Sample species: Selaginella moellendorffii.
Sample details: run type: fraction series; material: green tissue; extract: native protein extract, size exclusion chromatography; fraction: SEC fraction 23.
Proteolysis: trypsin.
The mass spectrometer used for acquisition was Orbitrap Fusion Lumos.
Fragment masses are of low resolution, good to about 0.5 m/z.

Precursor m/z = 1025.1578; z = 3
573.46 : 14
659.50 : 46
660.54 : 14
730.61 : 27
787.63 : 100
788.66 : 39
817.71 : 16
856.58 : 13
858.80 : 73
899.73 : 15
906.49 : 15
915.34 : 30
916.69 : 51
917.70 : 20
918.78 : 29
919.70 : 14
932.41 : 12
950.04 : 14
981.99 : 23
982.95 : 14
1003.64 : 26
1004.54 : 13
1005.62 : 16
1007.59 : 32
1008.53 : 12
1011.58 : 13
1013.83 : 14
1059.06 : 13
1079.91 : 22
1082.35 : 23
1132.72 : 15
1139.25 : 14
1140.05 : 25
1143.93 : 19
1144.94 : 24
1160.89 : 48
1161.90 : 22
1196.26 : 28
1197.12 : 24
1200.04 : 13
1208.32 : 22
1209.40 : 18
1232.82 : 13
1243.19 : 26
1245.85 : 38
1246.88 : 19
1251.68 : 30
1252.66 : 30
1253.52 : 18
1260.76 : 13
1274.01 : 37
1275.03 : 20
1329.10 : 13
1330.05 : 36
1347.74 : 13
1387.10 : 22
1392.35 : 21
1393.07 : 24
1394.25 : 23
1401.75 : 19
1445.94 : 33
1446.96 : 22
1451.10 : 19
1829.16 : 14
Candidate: EEGQEPDAFELTVAQALSELEGANQELR [strong]
Modified residues: none
Molecular formula: C130H205N35O51
Calculated monoisotopic mass: 3072.4524 Da
Error: -0.3 ppm
Explained intensity: 42%
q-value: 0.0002
Stretches of unproven order: E1-E5, P6-A8, L11-V13, A14-A16, S18-L20, N24-R28
Ion assignments:
mz,ion
659.50,y5
730.61,y6
787.63,y7
916.69,y8
1245.85,y11
573.46,b5
856.58,b8
1003.64,b9
1132.72,b10
1445.94,b13
858.80,b16^2
1079.91,b20^2
1208.32,b23^2
915.34,y17^2 or b17^2
1829.16,y17 or b17
660.54,y5 M+1
788.66,y7 M+1
917.70,y8 M+1
1004.54,b9 M+1
1246.88,y11 M+1
1446.96,b13 M+1